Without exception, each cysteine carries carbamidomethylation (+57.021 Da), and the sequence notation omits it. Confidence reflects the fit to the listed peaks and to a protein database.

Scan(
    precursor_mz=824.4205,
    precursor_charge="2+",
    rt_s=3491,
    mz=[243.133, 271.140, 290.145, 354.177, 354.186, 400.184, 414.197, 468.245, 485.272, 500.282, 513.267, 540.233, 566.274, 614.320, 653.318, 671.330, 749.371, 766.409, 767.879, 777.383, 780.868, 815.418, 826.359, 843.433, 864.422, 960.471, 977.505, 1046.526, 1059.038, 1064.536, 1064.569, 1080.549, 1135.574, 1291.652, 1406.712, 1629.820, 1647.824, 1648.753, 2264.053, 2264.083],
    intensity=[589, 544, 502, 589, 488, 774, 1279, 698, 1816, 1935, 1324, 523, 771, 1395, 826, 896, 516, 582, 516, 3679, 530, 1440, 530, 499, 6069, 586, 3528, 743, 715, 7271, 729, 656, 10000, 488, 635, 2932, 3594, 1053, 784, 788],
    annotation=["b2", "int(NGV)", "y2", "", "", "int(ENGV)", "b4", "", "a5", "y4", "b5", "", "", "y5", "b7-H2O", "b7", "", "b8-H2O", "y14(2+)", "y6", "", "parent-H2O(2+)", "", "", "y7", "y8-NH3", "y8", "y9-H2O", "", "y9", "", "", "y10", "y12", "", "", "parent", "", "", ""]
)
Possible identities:
1. IENGVASLSYNPIDR 99%
PTMs: none
Formula: C71H114N20O25
Theoretical neutral mass: 1646.8264 Da
Share of listed intensity explained: 79%
Neutral mass: 1646.826 Da
Stretches of unproven order: P12-I13, D14-R15

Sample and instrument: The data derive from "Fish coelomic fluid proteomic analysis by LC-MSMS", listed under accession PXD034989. The proteins were cleaved with trypsin. The instrument in this experiment was timsTOF Pro.